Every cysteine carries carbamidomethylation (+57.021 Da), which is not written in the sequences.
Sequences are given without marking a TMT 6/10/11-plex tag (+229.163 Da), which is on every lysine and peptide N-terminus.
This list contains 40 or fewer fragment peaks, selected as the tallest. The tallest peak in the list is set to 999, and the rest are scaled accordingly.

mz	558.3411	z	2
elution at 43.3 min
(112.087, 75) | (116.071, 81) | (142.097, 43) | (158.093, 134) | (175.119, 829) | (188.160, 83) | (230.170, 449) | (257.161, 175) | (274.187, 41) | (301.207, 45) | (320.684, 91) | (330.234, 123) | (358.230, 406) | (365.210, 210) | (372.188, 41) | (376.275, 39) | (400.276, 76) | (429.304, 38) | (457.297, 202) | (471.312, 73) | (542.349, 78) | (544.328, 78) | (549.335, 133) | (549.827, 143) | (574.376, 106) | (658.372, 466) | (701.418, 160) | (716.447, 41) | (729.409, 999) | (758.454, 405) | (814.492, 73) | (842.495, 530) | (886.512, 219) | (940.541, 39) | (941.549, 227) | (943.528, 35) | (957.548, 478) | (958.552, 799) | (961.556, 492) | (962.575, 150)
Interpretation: QVSNAIVR - 99%
Chemical formula: C45[13C]4H87N14[15N]O14 | Precursor mass error: +1.3 ppm | Share of listed intensity explained: 61% | Protein match: Myeloperoxidase (Mpo, P11247) | Protein's organism: Mus musculus
Ions assigned:
(112.087, 75) immonium R-17 | (116.071, 81) n/a | (142.097, 43) n/a | (158.093, 134) y1-17 | (175.119, 829) y1 | (188.160, 83) n/a | (230.170, 449) tag ion | (257.161, 175) y2-17 | (274.187, 41) y2 | (301.207, 45) n/a | (320.684, 91) n/a | (330.234, 123) a1 | (358.230, 406) b1 | (365.210, 210) n/a | (372.188, 41) int(VSNA) | (376.275, 39) n/a | (400.276, 76) n/a | (429.304, 38) a2 | (457.297, 202) b2 | (471.312, 73) n/a | (542.349, 78) n/a | (544.328, 78) b3 | (549.335, 133) prec-18(2+) | (549.827, 143) prec-17(2+) | (574.376, 106) n/a | (658.372, 466) b4 | (701.418, 160) a5 | (716.447, 41) n/a | (729.409, 999) b5 | (758.454, 405) y7 | (814.492, 73) n/a | (842.495, 530) b6 | (886.512, 219) n/a | (940.541, 39) n/a | (941.549, 227) n/a | (943.528, 35) n/a | (957.548, 478) n/a | (958.552, 799) n/a | (961.556, 492) n/a | (962.575, 150) n/a

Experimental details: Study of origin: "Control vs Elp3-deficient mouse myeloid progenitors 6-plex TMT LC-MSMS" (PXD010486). This one is from Mus musculus. Sample details: material: bone marrow myeloid progenitor cells (Lineage- Sca1- Kit+); genotypes mixed: control (Elp3 floxed) and Elp3-deficient (Elp3 floxed vav-iCre), 3 each. The protease here was trypsin. Measured on Q Exactive.